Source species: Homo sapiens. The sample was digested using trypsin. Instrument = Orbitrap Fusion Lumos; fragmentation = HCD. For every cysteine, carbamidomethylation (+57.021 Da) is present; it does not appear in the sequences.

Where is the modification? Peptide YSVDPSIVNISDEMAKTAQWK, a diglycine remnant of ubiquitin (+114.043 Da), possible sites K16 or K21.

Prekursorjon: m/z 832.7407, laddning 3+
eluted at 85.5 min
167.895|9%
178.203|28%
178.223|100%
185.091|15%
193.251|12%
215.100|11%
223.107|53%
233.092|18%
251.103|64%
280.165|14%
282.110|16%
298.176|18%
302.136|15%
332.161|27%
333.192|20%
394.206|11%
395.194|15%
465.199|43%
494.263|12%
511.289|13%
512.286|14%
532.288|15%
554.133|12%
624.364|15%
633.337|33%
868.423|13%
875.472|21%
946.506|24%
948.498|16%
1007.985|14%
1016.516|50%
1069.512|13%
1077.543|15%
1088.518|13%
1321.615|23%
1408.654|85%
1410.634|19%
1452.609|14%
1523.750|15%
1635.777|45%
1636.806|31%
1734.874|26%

The modification resides on K16; written in full, YSVDPSIVNISDEMAK[GG]TAQWK. K16 accounts for y2 at 333.192, y4 at 532.288 and y5 at 633.337, which K21 cannot do.

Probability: 0.99
Ions assigned: internal-PS at 185.09, internal-VD at 215.10, a2 at 223.11, b2-H2O at 233.09, b2 at 251.10, internal-PSI-H2O at 280.17, internal-PSI at 298.18, internal-SVD at 302.14, b3-H2O at 332.16, y2 at 333.19, b4 at 465.20, internal-PSIVN at 511.29, y4 at 532.29, y5 at 633.34, y6 at 875.47, y7 at 946.51, y17(2+) at 1016.52, y8 at 1077.54, y10 at 1321.62, y11 at 1408.65, y13 at 1635.78